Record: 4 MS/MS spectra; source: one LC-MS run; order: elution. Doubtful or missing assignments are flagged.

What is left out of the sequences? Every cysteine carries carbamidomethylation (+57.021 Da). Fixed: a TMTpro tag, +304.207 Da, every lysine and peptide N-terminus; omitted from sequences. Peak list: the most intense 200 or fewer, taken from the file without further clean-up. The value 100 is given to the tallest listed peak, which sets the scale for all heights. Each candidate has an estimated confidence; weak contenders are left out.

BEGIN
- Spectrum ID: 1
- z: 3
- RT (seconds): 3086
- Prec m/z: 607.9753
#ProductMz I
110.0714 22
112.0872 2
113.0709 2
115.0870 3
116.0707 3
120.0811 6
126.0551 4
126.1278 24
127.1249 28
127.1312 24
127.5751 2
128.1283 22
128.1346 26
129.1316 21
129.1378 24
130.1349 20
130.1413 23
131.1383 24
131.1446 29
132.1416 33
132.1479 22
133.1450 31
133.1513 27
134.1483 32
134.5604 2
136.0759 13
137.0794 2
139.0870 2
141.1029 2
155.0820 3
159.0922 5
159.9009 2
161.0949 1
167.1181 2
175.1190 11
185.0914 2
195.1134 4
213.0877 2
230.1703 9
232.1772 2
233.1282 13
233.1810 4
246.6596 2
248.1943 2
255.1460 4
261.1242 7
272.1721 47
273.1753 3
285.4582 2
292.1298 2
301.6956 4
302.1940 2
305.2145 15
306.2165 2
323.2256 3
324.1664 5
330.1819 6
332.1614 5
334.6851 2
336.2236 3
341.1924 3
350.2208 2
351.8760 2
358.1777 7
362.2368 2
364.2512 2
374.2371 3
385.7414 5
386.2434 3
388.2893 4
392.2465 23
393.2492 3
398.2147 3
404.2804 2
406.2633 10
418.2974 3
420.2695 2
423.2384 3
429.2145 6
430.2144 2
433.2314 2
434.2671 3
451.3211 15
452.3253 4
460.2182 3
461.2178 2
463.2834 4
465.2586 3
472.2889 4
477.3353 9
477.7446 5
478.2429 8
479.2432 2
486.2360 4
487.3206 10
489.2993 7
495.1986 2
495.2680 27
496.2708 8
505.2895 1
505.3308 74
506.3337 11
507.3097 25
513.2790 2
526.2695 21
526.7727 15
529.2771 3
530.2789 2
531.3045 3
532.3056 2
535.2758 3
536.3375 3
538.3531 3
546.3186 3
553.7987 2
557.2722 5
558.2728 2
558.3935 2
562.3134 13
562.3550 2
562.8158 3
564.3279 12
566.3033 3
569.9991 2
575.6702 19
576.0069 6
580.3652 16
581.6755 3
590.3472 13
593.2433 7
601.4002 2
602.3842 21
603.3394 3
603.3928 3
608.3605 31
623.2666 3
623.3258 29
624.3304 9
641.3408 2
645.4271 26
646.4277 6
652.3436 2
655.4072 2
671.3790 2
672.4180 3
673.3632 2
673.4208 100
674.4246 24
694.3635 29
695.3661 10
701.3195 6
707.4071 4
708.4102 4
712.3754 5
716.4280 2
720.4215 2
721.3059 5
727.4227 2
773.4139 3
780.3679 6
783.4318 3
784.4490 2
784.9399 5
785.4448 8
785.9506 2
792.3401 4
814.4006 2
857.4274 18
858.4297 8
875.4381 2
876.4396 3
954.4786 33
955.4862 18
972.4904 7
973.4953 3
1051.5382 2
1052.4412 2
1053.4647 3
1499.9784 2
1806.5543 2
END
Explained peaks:
m/z 175.1190: y1+
m/z 272.1721: y2+
m/z 593.2433: y5+
m/z 721.3059: y7+
m/z 792.3401: y8+
m/z 392.2465: b1+
m/z 505.3308: b2+
m/z 602.3842: b3+
m/z 673.4208: b4+
m/z 255.1460: y2-NH3+
m/z 341.1924: y3-H3PO4+
m/z 398.2147: y4-H3PO4+
m/z 495.2680: y5-H3PO4+
m/z 566.3033: y6-H3PO4+
m/z 623.3258: y7-H3PO4+
m/z 694.3635: y8-H3PO4+
m/z 857.4274: y9-H3PO4+
m/z 429.2145: y9-H3PO4++
m/z 954.4786: y10-H3PO4+
m/z 477.7446: y10-H3PO4++
m/z 1051.5382: y11-H3PO4+
m/z 526.2695: y11-H3PO4++
m/z 487.3206: b2-H2O+
m/z 655.4072: b4-H2O+
m/z 364.2512: a1+
m/z 477.3353: a2+
m/z 645.4271: a4+
m/z 155.0820: int PG
m/z 167.1181: int PP-CO
m/z 195.1134: int PP
m/z 233.1282: int PY-CO
m/z 261.1242: int PY
m/z 292.1298: int YAG
m/z 332.1614: int PYA
m/z 358.1777: int PPY
m/z 460.2182: int PYAGA
m/z 486.2360: int PPYAG
m/z 557.2722: int PPYAGA
m/z 112.0872: R-NH3 immonium
m/z 136.0759: Y immonium
m/z 305.2145: cleaved tag
m/z 126.1278: reporter ion
m/z 127.1249: reporter ion
m/z 127.1312: reporter ion
m/z 128.1283: reporter ion
m/z 128.1346: reporter ion
m/z 129.1316: reporter ion
m/z 129.1378: reporter ion
m/z 130.1349: reporter ion
m/z 130.1413: reporter ion
m/z 131.1383: reporter ion
m/z 131.1446: reporter ion
m/z 132.1416: reporter ion
m/z 132.1479: reporter ion
m/z 133.1450: reporter ion
m/z 133.1513: reporter ion
m/z 134.1483: reporter ion
m/z 137.0794: Y immonium 13C
m/z 273.1753: y2+ 13C
m/z 306.2165: cleaved tag 13C
m/z 393.2492: b1+ 13C
m/z 496.2708: y5-H3PO4+ 13C
m/z 506.3337: b2+ 13C
m/z 526.7727: y11-H3PO4++ 13C
m/z 558.2728: int PPYAGA 13C
m/z 603.3928: b3+ 13C
m/z 624.3304: y7-H3PO4+ 13C
m/z 646.4277: a4+ 13C
m/z 674.4246: b4+ 13C
m/z 695.3661: y8-H3PO4+ 13C
m/z 858.4297: y9-H3PO4+ 13C
m/z 955.4862: y10-H3PO4+ 13C
First choice: SLPAPPYAGAPGS[Phospho]PR 0.90

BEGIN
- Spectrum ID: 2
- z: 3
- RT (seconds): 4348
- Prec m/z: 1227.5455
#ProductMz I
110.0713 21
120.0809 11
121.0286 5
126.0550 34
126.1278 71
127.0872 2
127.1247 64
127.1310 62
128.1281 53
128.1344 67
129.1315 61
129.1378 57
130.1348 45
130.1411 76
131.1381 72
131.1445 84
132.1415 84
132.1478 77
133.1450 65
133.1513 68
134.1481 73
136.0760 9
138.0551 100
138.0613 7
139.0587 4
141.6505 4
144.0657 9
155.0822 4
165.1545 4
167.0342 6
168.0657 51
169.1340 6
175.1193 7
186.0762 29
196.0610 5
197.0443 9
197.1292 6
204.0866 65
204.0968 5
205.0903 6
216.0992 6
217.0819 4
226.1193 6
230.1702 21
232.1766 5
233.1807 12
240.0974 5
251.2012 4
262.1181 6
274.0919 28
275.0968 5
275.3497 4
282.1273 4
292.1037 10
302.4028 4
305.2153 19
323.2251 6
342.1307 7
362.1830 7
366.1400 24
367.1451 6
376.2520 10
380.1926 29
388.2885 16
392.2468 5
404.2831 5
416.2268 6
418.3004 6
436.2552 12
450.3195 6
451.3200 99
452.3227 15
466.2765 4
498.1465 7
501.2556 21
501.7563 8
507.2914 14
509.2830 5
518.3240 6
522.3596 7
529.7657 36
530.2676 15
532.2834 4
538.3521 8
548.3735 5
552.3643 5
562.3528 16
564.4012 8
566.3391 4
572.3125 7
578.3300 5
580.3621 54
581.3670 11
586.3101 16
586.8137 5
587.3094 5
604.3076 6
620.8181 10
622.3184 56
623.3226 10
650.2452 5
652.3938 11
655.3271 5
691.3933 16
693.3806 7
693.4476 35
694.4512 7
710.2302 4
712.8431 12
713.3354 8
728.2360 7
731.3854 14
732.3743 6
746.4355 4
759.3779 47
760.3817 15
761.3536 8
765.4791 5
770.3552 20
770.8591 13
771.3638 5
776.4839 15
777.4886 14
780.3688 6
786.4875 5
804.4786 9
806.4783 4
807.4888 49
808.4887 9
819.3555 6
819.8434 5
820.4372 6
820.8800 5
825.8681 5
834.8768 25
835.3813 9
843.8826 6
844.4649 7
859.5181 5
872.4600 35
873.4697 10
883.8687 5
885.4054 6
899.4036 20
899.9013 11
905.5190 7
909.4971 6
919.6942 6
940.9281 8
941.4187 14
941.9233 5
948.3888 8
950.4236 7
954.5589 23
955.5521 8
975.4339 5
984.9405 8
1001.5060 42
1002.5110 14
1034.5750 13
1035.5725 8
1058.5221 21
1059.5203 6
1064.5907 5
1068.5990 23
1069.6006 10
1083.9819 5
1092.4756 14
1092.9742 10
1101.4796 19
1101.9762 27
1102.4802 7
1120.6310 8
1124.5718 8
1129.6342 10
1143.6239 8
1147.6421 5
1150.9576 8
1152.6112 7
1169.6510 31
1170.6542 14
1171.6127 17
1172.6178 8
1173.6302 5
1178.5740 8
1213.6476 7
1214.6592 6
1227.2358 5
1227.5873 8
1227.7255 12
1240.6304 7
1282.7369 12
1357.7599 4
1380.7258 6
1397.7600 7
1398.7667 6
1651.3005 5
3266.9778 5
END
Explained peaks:
m/z 451.3200: y1+
m/z 580.3621: y2+
m/z 693.4476: y3+
m/z 807.4888: y4+
m/z 954.5589: y5+
m/z 1068.5990: y6+
m/z 1169.6510: y7+
m/z 1282.7369: y8+
m/z 1397.7600: y9+
m/z 436.2552: b1+
m/z 507.2914: b2+
m/z 622.3184: b3+
m/z 759.3779: b4+
m/z 380.1926: b4++
m/z 872.4600: b5+
m/z 1001.5060: b6+
m/z 501.2556: b6++
m/z 1058.5221: b7+
m/z 529.7657: b7++
m/z 1171.6127: b8+
m/z 586.3101: b8++
m/z 562.3528: y2-H2O+
m/z 1152.6112: y7-NH3+
m/z 1380.7258: y9-NH3+
m/z 604.3076: b3-H2O+
m/z 1240.6304: b9-H3PO4+
m/z 620.8181: b9-H3PO4++
m/z 883.8687: b13-H3PO4++
m/z 948.3888: b14-H3PO4++
m/z 731.3854: a4+
m/z 844.4649: a5+
m/z 216.0992: int TN
m/z 217.0819: int TD
m/z 262.1181: int NF
m/z 110.0713: H immonium
m/z 120.0809: F immonium
m/z 305.2153: cleaved tag
m/z 126.1278: reporter ion
m/z 127.1247: reporter ion
m/z 127.1310: reporter ion
m/z 128.1281: reporter ion
m/z 128.1344: reporter ion
m/z 129.1315: reporter ion
m/z 129.1378: reporter ion
m/z 130.1348: reporter ion
m/z 130.1411: reporter ion
m/z 131.1381: reporter ion
m/z 131.1445: reporter ion
m/z 132.1415: reporter ion
m/z 132.1478: reporter ion
m/z 133.1450: reporter ion
m/z 133.1513: reporter ion
m/z 134.1481: reporter ion
m/z 452.3227: y1+ 13C
m/z 501.7563: b6++ 13C
m/z 530.2676: b7++ 13C
m/z 581.3670: y2+ 13C
m/z 586.8137: b8++ 13C
m/z 623.3226: b3+ 13C
m/z 694.4512: y3+ 13C
m/z 760.3817: b4+ 13C
m/z 808.4887: y4+ 13C
m/z 873.4697: b5+ 13C
m/z 1002.5110: b6+ 13C
m/z 1059.5203: b7+ 13C
m/z 1069.6006: y6+ 13C
m/z 1170.6542: y7+ 13C
m/z 1172.6178: b8+ 13C
m/z 1173.6302: b8+ 13C2
m/z 1398.7667: y9+ 13C
First choice: MADHLEGLS[Phospho]S[Phospho]DDEETSTDITNFNLEK isolated at M+1 0.60; MADHLEGLS[Phospho]SDDEETS[Phospho]TDITNFNLEK isolated at M+1 0.15; MADHLEGLS[Phospho]SDDEET[Phospho]STDITNFNLEK isolated at M+1 0.10; MADHLEGLS[Phospho]SDDEETST[Phospho]DITNFNLEK isolated at M+1 0.05
Same sequence; the site is what is uncertain.

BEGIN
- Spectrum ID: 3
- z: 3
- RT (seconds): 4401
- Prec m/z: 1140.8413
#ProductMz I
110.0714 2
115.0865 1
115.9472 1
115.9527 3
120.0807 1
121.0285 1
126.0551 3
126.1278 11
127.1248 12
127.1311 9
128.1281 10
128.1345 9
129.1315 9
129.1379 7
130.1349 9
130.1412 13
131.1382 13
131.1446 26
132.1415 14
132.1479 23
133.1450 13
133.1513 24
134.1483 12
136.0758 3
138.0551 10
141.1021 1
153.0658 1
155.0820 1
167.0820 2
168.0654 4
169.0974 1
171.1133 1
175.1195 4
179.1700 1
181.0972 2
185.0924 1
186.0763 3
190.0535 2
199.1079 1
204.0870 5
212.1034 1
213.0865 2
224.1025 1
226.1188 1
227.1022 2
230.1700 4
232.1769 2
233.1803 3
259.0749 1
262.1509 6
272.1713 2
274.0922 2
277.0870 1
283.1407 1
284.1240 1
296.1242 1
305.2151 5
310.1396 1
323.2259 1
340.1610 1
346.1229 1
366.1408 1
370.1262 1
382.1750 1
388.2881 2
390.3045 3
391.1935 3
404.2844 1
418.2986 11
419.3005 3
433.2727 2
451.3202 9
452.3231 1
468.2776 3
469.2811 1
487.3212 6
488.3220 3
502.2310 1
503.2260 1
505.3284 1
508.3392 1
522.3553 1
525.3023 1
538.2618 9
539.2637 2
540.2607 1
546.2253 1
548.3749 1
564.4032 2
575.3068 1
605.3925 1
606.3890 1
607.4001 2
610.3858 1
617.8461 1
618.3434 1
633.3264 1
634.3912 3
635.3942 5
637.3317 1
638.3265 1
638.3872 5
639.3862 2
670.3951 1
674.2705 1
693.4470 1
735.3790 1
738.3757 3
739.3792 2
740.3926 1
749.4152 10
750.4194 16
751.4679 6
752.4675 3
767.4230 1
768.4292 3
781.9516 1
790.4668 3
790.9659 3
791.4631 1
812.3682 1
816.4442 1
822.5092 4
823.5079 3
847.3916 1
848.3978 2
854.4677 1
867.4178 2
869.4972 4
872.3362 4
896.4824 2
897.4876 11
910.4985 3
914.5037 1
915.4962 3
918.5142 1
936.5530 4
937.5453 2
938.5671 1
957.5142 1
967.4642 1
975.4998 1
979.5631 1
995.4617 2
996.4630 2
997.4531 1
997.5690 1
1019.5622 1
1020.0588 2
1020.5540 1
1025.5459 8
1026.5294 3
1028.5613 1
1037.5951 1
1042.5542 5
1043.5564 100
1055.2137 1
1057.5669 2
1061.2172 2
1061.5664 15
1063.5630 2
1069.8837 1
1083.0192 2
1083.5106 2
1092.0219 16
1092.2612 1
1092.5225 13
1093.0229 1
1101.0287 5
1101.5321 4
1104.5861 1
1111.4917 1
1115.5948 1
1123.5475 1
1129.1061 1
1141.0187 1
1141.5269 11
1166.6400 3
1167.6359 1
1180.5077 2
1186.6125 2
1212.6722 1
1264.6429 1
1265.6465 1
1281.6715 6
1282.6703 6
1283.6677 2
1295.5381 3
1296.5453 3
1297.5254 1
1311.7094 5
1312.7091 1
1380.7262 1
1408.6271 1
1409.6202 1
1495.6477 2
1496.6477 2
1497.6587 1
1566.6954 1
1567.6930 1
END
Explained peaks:
m/z 175.1195: y1+
m/z 262.1509: y2+
m/z 391.1935: y3+
m/z 538.2618: y4+
m/z 637.3317: y5+
m/z 738.3757: y6+
m/z 867.4178: y7+
m/z 996.4630: y8+
m/z 1111.4917: y9+
m/z 468.2776: b1+
m/z 525.3023: b2+
m/z 638.3872: b3+
m/z 751.4679: b4+
m/z 822.5092: b5+
m/z 936.5530: b6+
m/z 1037.5951: b7+
m/z 1166.6400: b8+
m/z 1281.6715: b9+
m/z 1180.5077: y10-H3PO4+
m/z 1295.5381: y11-H3PO4+
m/z 1408.6271: y12-H3PO4+
m/z 1495.6477: y13-H3PO4+
m/z 1566.6954: y14-H3PO4+
m/z 1264.6429: b9-NH3+
m/z 610.3858: a3+
m/z 120.0807: F immonium
m/z 136.0758: Y immonium
m/z 305.2151: cleaved tag
m/z 126.1278: reporter ion
m/z 127.1248: reporter ion
m/z 127.1311: reporter ion
m/z 128.1281: reporter ion
m/z 128.1345: reporter ion
m/z 129.1315: reporter ion
m/z 129.1379: reporter ion
m/z 130.1349: reporter ion
m/z 130.1412: reporter ion
m/z 131.1382: reporter ion
m/z 131.1446: reporter ion
m/z 132.1415: reporter ion
m/z 132.1479: reporter ion
m/z 133.1450: reporter ion
m/z 133.1513: reporter ion
m/z 134.1483: reporter ion
m/z 469.2811: b1+ 13C
m/z 539.2637: y4+ 13C
m/z 639.3862: b3+ 13C
m/z 739.3792: y6+ 13C
m/z 752.4675: b4+ 13C
m/z 823.5079: b5+ 13C
m/z 1167.6359: b8+ 13C
m/z 1265.6465: b9-NH3+ 13C
m/z 1282.6703: b9+ 13C
m/z 1283.6677: b9+ 13C2
m/z 1296.5453: y11-H3PO4+ 13C
m/z 1409.6202: y12-H3PO4+ 13C
m/z 1496.6477: y13-H3PO4+ 13C
m/z 1497.6587: y13-H3PO4+ 13C2
m/z 1567.6930: y14-H3PO4+ 13C
First choice: YGLLANTEDPTEM[Oxidation]ASLDS[Phospho]DEETVFESR isolated at M+1 0.95

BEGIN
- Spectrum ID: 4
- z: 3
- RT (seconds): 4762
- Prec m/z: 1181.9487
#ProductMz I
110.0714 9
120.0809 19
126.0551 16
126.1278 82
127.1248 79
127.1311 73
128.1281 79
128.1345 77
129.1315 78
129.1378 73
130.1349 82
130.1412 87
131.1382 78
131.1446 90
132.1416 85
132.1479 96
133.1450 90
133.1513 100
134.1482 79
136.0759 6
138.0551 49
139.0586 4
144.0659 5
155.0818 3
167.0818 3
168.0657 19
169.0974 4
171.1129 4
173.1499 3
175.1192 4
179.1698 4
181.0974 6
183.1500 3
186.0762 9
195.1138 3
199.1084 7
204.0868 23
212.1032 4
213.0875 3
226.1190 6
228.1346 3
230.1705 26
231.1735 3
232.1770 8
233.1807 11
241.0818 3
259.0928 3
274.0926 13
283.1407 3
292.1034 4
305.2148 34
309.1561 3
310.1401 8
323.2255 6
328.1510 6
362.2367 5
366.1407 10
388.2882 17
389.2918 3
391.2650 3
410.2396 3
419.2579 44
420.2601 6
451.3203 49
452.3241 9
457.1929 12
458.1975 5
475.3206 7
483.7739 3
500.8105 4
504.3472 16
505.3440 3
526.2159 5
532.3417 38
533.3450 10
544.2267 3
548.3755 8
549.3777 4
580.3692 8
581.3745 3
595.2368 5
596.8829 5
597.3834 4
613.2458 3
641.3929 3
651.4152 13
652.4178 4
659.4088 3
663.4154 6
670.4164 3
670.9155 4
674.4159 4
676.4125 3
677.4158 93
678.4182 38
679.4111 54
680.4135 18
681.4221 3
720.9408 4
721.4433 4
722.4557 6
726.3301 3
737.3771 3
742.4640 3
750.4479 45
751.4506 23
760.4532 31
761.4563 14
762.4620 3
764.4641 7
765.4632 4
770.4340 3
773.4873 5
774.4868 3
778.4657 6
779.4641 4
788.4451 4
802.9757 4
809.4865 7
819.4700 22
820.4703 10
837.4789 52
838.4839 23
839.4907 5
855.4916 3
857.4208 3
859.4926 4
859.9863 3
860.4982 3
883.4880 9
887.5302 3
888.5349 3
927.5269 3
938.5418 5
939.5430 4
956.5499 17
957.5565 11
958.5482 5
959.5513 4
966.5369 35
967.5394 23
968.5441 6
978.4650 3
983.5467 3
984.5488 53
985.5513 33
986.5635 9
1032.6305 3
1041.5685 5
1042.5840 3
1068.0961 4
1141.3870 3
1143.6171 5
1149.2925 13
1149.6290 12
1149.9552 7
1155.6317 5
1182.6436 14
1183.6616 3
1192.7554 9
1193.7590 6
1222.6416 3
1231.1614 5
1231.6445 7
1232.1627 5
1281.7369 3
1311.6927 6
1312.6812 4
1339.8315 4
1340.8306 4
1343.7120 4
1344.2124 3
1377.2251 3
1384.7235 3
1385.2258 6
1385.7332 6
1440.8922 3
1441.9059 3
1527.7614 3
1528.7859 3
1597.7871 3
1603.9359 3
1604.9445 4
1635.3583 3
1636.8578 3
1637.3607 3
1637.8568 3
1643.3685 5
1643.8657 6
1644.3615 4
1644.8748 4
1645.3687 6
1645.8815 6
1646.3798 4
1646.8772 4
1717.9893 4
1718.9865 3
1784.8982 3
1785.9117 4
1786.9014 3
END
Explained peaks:
m/z 451.3203: y1+
m/z 580.3692: y2+
m/z 677.4158: y3+
m/z 419.2579: b1+
m/z 532.3417: b2+
m/z 679.4111: b3+
m/z 750.4479: b4+
m/z 837.4789: b5+
m/z 984.5488: b6+
m/z 1311.6927: b9+
m/z 1527.7614: b11+
m/z 659.4088: y3-H2O+
m/z 760.4532: y4-H3PO4+
m/z 1192.7554: y5-H3PO4+
m/z 596.8829: y5-H3PO4++
m/z 1339.8315: y6-H3PO4+
m/z 670.4164: y6-H3PO4++
m/z 720.9408: y7-H3PO4++
m/z 1603.9359: y8-H3PO4+
m/z 1717.9893: y9-H3PO4+
m/z 859.4926: y9-H3PO4++
m/z 1231.1614: y16-H3PO4++
m/z 819.4700: b5-H2O+
m/z 966.5369: b6-H2O+
m/z 1384.7235: b19-H3PO4++
m/z 391.2650: a1+
m/z 504.3472: a2+
m/z 651.4152: a3+
m/z 722.4557: a4+
m/z 809.4865: a5+
m/z 956.5499: a6+
m/z 171.1129: int PT-CO
m/z 181.0974: int PT-H2O
m/z 199.1084: int PT
m/z 228.1346: int IN
m/z 241.0818: int EE-H2O
m/z 259.0928: int EE
m/z 310.1401: int PTE-H2O
m/z 328.1510: int PTE
m/z 457.1929: int PTEE
m/z 544.2267: int PTEES
m/z 663.4154: int TFK-H2O
m/z 681.4221: int TFK
m/z 120.0809: F immonium
m/z 136.0759: Y immonium
m/z 305.2148: cleaved tag
m/z 126.1278: reporter ion
m/z 127.1248: reporter ion
m/z 127.1311: reporter ion
m/z 128.1281: reporter ion
m/z 128.1345: reporter ion
m/z 129.1315: reporter ion
m/z 129.1378: reporter ion
m/z 130.1349: reporter ion
m/z 130.1412: reporter ion
m/z 131.1382: reporter ion
m/z 131.1446: reporter ion
m/z 132.1416: reporter ion
m/z 132.1479: reporter ion
m/z 133.1450: reporter ion
m/z 133.1513: reporter ion
m/z 134.1482: reporter ion
m/z 420.2601: b1+ 13C
m/z 452.3241: y1+ 13C
m/z 458.1975: int PTEE 13C
m/z 533.3450: b2+ 13C
m/z 581.3745: y2+ 13C
m/z 597.3834: y5-H3PO4++ 13C
m/z 652.4178: a3+ 13C
m/z 670.9155: y6-H3PO4++ 13C
m/z 678.4182: y3+ 13C
m/z 680.4135: b3+ 13C
m/z 721.4433: y7-H3PO4++ 13C
m/z 751.4506: b4+ 13C
m/z 761.4563: y4-H3PO4+ 13C
m/z 762.4620: y4-H3PO4+ 13C2
m/z 820.4703: b5-H2O+ 13C
m/z 838.4839: b5+ 13C
m/z 839.4907: b5+ 13C2
m/z 957.5565: a6+ 13C
m/z 967.5394: b6-H2O+ 13C
m/z 968.5441: b6-H2O+ 13C2
m/z 985.5513: b6+ 13C
m/z 986.5635: b6+ 13C2
m/z 1193.7590: y5-H3PO4+ 13C
m/z 1340.8306: y6-H3PO4+ 13C
m/z 1385.2258: b19-H3PO4++ 13C
m/z 1385.7332: b19-H3PO4++ 13C2
m/z 1604.9445: y8-H3PO4+ 13C
m/z 1718.9865: y9-H3PO4+ 13C
First choice: NLFASFPTEESSINYTFKT[Phospho]PEK isolated at M+1 0.99

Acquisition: The material is from Homo sapiens. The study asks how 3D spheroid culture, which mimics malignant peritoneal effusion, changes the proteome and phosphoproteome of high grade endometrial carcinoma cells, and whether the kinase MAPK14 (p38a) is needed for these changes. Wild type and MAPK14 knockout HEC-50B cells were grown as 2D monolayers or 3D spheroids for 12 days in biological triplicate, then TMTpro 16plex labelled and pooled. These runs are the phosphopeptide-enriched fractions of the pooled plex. The proteins were cleaved with trypsin. The spectra come from Orbitrap Exploris 480, and fragmentation was by HCD.